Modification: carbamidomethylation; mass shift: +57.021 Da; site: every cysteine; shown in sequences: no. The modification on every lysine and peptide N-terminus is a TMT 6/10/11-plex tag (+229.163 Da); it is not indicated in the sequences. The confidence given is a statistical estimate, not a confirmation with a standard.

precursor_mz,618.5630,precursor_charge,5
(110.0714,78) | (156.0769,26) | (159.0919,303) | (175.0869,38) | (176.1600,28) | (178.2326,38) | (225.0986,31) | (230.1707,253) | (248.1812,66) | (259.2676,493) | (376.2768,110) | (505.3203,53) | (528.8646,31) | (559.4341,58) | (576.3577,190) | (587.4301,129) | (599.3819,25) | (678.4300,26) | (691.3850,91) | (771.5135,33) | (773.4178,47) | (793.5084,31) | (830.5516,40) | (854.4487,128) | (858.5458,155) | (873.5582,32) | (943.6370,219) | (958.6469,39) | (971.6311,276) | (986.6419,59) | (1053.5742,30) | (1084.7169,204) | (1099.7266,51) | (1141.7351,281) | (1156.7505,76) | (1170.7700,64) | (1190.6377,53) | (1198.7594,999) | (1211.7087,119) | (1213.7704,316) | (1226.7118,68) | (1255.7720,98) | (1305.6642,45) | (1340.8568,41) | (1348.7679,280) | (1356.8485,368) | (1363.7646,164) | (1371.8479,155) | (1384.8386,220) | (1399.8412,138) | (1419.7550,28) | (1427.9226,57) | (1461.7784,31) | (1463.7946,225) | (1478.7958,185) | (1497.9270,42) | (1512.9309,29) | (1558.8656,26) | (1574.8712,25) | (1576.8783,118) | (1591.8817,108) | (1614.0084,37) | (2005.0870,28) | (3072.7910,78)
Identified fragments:
y1: 376.2768
y2: 505.3203
y3: 576.3577
y4: 691.3850
y5: 854.4487
y6: 1211.7087
y8: 1478.7958
y9: 1591.8817
y13: 2005.0870
b1: 587.4301
b3: 771.5135
b4: 858.5458
b5: 971.6311
b6: 1084.7169
b7: 1141.7351
b8: 1198.7594
b9: 1384.8386
b10: 1497.9270
y8-NH3: 1461.7784
y9-NH3: 1574.8712
b18-NH3^2: 1348.7679
a1: 559.4341
a4: 830.5516
a5: 943.6370
a8: 1170.7700
a9: 1356.8485
Imm-H: 110.0714
Imm-W: 159.0919
intact tag: 230.1707
Candidate: KPSSILGGWIINH[Oxidation]KYDAEK
How sure: 0.70
Precursor neutral mass: 3087.779 Da

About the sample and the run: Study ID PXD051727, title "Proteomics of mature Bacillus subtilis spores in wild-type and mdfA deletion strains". organism=Bacillus subtilis PY79. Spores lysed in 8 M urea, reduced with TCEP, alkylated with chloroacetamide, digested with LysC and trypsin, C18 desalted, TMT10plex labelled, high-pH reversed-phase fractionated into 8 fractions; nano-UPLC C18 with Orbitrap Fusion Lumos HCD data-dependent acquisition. Conditions of this sample: strain: PY79; material: mature spores; extract: high pH reversed-phase peptide fraction; fraction: 7. Peptides were generated by digestion with trypsin.